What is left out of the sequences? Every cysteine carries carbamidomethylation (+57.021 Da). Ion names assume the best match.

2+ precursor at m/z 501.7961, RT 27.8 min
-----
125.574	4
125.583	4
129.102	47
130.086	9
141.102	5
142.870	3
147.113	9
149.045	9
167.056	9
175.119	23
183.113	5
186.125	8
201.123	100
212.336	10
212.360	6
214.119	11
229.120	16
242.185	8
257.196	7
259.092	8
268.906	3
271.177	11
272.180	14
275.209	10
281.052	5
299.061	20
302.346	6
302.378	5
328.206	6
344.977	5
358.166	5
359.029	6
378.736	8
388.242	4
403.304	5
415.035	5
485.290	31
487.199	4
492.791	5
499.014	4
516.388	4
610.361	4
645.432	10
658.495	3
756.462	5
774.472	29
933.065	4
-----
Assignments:
y1 +K 147.113
y2 +K 275.209
y3 +K 403.304
y4 +L 516.388
y5 +E 645.432
y6 +E 774.472
b2 +DI 229.120
b3 +E 358.166
b4 +E 487.199
y1-H2O 129.102
y1-NH3 130.086
y2-H2O 257.196
y6-H2O 756.462
y6-H2O^2 378.736
a2 201.123
parent-H2O^2 492.791
internal LK 242.185
internal EE 259.092
Ranking:
1) DIEELKKK (99%)
Molecular formula: C44H79N11O15
Matched intensity: 55%
From protein: L-lactate dehydrogenase (cytochrome) (CYB2, P00175)
Location: 414-421
Organism: Saccharomyces cerevisiae
Stretches of unproven order: D1-I2

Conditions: The sample is from Saccharomyces cerevisiae. Sample details: material: isolated mitochondria; extract: digitonin-solubilised protein complexes, blue native gel slice; fraction: gel slice 113. The sample was digested using trypsin. Mass spectrometer used: Orbitrap Exploris 480.